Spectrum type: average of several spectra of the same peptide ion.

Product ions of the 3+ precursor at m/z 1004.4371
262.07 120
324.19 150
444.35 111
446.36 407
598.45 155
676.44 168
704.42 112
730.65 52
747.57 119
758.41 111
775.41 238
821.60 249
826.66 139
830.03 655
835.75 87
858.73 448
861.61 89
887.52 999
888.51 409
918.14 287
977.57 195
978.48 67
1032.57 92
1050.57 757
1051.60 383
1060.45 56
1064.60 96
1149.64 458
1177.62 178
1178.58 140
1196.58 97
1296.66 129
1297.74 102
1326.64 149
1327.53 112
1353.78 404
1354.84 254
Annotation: 446.36 (y4); 887.52 (y8); 444.35 (y8++); 1050.57 (y9 +Y); 1149.64 (y10 +V); 1296.66 (y11 +F); 1353.78 (y12 +G); 324.19 (b3 +DHA); 676.44 (b6 +SQH); 775.41 (b7 +V); 977.57 (b9 +SD); 1064.60 (b10 +S); 598.45 (b11++ +M); 1326.64 (b12 +M); 830.03 (b15++ +M[Oxidation]NA); 858.73 (b16++ +G); 1032.57 (y9-H2O); 758.41 (b7-NH3); 1177.62 (b11-H2O); 888.51 (y8 isotope); 978.48 (b9 isotope); 1051.60 (y9 isotope); 1178.58 (b11-H2O isotope); 1297.74 (y11 isotope); 1327.53 (b12 isotope); 1354.84 (y12 isotope)
Putative peptide: DHASQHVSDSMMM[Oxidation]NAGFVYPENTPTTK [0.75]; DHASQHVSDSMM[Oxidation]MNAGFVYPENTPTTK [0.20]
The doubt is over which residue is modified.

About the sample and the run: The sample derives from Zea mays. Fragmentation used: HCD. Fragment m/z values are accurate only to about 0.5.